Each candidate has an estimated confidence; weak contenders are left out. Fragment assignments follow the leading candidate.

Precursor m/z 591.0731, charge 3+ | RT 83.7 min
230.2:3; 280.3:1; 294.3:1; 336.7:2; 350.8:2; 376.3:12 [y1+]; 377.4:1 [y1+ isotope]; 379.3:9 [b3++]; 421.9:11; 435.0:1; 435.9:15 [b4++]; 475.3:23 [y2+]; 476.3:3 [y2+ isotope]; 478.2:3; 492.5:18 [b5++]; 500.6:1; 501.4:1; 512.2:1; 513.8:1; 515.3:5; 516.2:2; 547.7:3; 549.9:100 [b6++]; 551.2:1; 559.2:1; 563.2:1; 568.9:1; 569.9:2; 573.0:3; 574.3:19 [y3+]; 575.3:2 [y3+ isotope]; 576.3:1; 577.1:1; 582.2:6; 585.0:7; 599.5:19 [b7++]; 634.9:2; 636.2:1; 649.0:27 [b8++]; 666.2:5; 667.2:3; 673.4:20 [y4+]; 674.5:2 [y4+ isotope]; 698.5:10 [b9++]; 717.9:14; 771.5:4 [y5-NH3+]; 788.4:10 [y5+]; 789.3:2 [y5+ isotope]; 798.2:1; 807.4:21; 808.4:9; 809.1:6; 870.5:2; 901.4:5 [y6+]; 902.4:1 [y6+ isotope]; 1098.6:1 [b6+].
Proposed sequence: [+229.1629]-K[+229.1629]LGILDVVVK[+229.1629] (almost certain)
Mods: a TMT 6/10/11-plex tag on the N-terminus, a TMT 6/10/11-plex tag on K1 and a TMT 6/10/11-plex tag on K10; Bond coverage: 7 of 9; Source protein: Peroxisomal bifunctional enzyme (Ehhadh, Q9DBM2); Specificity: one end was not made by the enzyme

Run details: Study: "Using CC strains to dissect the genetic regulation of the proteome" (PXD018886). The sample was prepared from Mus musculus. Sample conditions: material: liver; strain: Collaborative Cross inbred strains (mixed); mixed: 10 Collaborative Cross mice of both sexes plus pooled reference channel. Proteins were cut into peptides with trypsin. The fragmentation method was CID, and the measurements were made on Orbitrap Fusion Lumos. Fragments were measured at unit resolution, so match them within 0.5 m/z.